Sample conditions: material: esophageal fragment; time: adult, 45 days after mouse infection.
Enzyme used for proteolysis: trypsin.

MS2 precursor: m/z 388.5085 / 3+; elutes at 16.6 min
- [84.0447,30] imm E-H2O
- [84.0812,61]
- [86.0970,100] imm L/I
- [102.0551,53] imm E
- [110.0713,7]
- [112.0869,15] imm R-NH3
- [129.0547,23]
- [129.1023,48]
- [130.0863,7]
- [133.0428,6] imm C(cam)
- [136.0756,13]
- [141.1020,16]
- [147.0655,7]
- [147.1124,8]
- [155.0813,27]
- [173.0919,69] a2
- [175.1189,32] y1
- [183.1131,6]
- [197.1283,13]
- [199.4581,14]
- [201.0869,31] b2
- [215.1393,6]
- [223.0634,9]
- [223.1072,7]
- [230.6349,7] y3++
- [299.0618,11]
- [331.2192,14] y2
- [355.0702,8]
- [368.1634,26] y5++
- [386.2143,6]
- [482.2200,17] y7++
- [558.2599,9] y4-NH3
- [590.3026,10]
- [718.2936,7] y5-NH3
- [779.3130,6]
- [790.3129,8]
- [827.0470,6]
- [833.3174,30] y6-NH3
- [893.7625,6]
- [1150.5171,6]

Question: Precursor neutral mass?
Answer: (m/z − 1.00728) × 3 = 1162.504 Da.

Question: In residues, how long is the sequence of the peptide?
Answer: Peptide length = 9 residues.

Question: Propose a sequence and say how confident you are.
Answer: AEIDC[+57.0215]DERR, probability 99%

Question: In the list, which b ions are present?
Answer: b2.

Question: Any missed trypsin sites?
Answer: Missed cleavage count: 1; located after R8.

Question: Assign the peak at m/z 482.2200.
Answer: m/z 482.2200: y7++, the last 7 residues (IDCDERR), charge 2+.